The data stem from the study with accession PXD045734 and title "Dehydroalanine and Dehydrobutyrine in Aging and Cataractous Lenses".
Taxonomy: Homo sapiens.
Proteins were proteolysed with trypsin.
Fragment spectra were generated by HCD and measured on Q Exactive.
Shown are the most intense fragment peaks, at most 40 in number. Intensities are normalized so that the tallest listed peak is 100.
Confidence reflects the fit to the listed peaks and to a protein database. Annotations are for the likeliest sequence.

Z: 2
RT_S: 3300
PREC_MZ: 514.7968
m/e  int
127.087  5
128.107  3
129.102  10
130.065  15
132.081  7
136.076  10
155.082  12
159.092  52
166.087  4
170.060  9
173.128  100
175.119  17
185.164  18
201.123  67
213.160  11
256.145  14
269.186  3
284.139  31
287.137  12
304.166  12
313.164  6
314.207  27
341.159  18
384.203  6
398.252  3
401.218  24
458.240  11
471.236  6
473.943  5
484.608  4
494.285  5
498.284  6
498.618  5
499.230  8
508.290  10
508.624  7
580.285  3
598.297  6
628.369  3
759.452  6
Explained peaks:
m/z 304.166: y2
m/z 401.218: y3
m/z 458.240: y4
m/z 201.123: b2
m/z 314.207: b3
m/z 628.369: b7
m/z 598.297: y6-H2O
m/z 173.128: a2
m/z 127.087: GP-CO internal
m/z 155.082: GP internal
m/z 185.164: IV-CO internal
m/z 213.160: IV internal
m/z 256.145: PW-CO internal
m/z 284.139: PW internal
m/z 341.159: GPW internal
m/z 159.092: Imm-W
Possible peptides:
* SIIVSAGPWV (0.99)
Elemental formula: C49H77N11O13 | Theoretical neutral mass: 1027.5702 Da | Error: +8.6 ppm | Bonds covered: 5 of 9 | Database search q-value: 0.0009 | Organism: Homo sapiens | Neutral mass: 1027.579 Da | Termini: one end was not made by the enzyme | Order taken from the database: S1-I2, V4-A6, W9-V10